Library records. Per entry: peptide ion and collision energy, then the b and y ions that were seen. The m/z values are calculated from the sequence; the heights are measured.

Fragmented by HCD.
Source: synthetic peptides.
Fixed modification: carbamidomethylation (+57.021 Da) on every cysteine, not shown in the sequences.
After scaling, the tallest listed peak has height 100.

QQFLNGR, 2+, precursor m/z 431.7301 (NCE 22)
175.119 3 y1
230.137 1 y4^2+
232.140 27 y2
257.124 14 b2
303.672 23 y5^2+
346.183 80 y3
367.701 1 y6^2+
459.267 56 y4
606.336 100 y5
734.394 5 y6

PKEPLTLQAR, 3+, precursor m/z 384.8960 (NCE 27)
175.119 35 y1
187.611 1 y3^2+
226.155 11 b2
226.629 3 b4^2+
244.153 14 y4^2+
246.156 22 y2
283.171 10 b5^2+
294.677 6 y5^2+
333.695 9 b6^2+
355.198 10 b3
374.215 100 y3
390.237 6 b7^2+
452.250 7 b4
487.299 66 y4
565.334 7 b5
588.346 52 y5
666.382 12 b6
779.466 2 b7

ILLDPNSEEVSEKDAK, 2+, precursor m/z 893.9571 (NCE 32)
147.113 7 y1
218.150 22 y2
227.175 90 b2
333.177 9 y3
340.259 7 b3
455.286 17 b4
461.272 9 y4
561.270 2 y10^2+
590.314 5 y5
618.291 5 y11^2+
666.818 100 y12^2+
677.346 23 y6
724.331 22 y13^2+
753.414 1 b7
776.415 11 y7
780.873 12 y14^2+
837.415 7 y15^2+
905.457 11 y8
1034.500 8 y9
1110.568 1 b10
1121.532 15 y10
1235.575 9 y11
1332.628 74 y12
1447.655 20 y13
1560.739 12 y14
1569.764 2 b14
1640.801 1 b15

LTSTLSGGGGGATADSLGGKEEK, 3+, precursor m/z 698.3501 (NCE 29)
147.113 4 y1
215.139 23 b2
276.155 6 y2
302.171 2 b3
403.219 8 b4
405.198 2 y3
424.230 3 y8^2+
516.303 3 b5
567.786 3 y11^2+
590.314 2 y5
631.815 3 y13^2+
647.336 13 y6
660.326 4 y14^2+
688.836 8 y15^2+
717.347 16 y16^2+
745.858 47 y17^2+
760.420 4 y7
789.374 100 y18^2+
845.916 27 y19^2+
847.452 9 y8
896.440 18 y20^2+
909.447 3 b21^2+
939.956 32 y21^2+
962.479 7 y9
973.969 3 b22^2+
990.479 9 y22^2+
1033.516 8 y10
1134.564 8 y11
1262.622 3 y13

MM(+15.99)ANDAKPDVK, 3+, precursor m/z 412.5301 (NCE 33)
147.113 71 y1
229.634 11 y4^2+
246.181 100 y2
279.083 21 b2
293.682 6 y5^2+
329.200 7 y6^2+
350.120 4 b3
386.714 6 y7^2+
458.261 73 y4
479.254 4 y9^2+
552.771 9 y10^2+
579.190 5 b5
586.356 9 y5
657.393 8 y6
772.420 9 y7

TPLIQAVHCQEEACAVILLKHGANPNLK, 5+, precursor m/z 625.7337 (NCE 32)
147.113 24 y1
199.108 22 b2
260.197 11 y2
312.192 28 b3
374.240 3 y3
402.244 5 y11^3+
425.276 15 b4
425.730 28 y8^2+
439.938 8 y12^3+
471.293 26 y4
489.778 20 y9^2+
510.768 5 b9^2+
546.320 33 y10^2+
549.984 3 y15^3+
553.334 9 b5
574.798 17 b10^2+
585.336 5 y5
602.862 69 y11^2+
624.372 7 b6
639.319 48 b11^2+
656.373 7 y6
659.404 100 y12^2+
703.840 64 b12^2+
708.938 32 y13^2+
713.394 30 y7
739.359 44 b13^2+
744.456 31 y14^2+
801.407 7 y21^3+
819.374 10 b14^2+
824.472 13 y15^2+
850.453 47 y8
978.548 11 y9
1148.588 4 b10

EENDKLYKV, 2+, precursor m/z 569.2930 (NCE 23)
118.086 13 y1
246.181 61 y2
259.092 28 b2
373.135 6 b3
409.245 22 y3
440.250 25 y7^2+
488.162 8 b4
504.772 28 y8^2+
510.753 100 b8^2+
522.329 19 y4
650.424 24 y5
729.341 22 b6
765.451 12 y6
879.493 54 y7
892.405 73 b7
1020.500 16 b8

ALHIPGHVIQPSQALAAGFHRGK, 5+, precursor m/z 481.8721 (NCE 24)
147.113 3 y1
185.128 8 b2
319.519 4 y9^3+
322.187 9 b3
351.196 5 y6^2+
356.210 4 b10^3+
360.235 4 y3
363.706 10 b7^2+
385.884 3 y11^3+
386.714 16 y7^2+
413.240 16 b8^2+
417.572 10 b12^3+
422.233 49 y8^2+
435.271 9 b4
447.246 9 y13^3+
460.258 2 b13^3+
469.782 19 b9^2+
478.775 43 y9^2+
483.937 3 b14^3+
497.294 6 y4
514.293 66 y10^2+
533.811 100 b10^2+
578.323 46 y11^2+
582.338 3 b11^2+
621.839 5 y12^2+
625.343 3 y18^3+
625.854 9 b12^2+
644.363 3 y5
670.365 5 y13^2+
689.883 9 b13^2+
701.384 10 y6
725.402 8 b14^2+
726.405 4 b7
772.421 7 y7
825.473 2 b8
843.458 7 y8
938.557 3 b9
956.542 3 y9
1066.616 3 b10

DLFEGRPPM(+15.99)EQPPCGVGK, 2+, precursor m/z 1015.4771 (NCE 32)
204.134 28 y2
229.118 4 b2
303.203 4 y3
360.224 12 y4
617.308 14 y6
714.360 100 y7
718.352 43 b6
763.366 4 y14^2+
827.887 4 y15^2+
1188.535 15 b10
1312.602 7 y12
1316.594 43 b11

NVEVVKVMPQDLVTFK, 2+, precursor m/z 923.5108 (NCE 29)
147.113 46 y1
214.119 45 b2
343.161 88 b3
395.229 26 y3
442.230 70 b4
752.434 23 y13^2+
768.461 53 b7
899.502 37 b8
947.520 100 y8
1078.560 63 y9
1177.629 75 y10
1305.724 72 y11
1404.792 34 y12

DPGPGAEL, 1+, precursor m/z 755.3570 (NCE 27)
270.108 3 b3
367.161 7 b4
424.183 19 b5
486.256 84 y5
495.220 85 b6
543.277 100 y6
624.262 83 b7
640.330 28 y7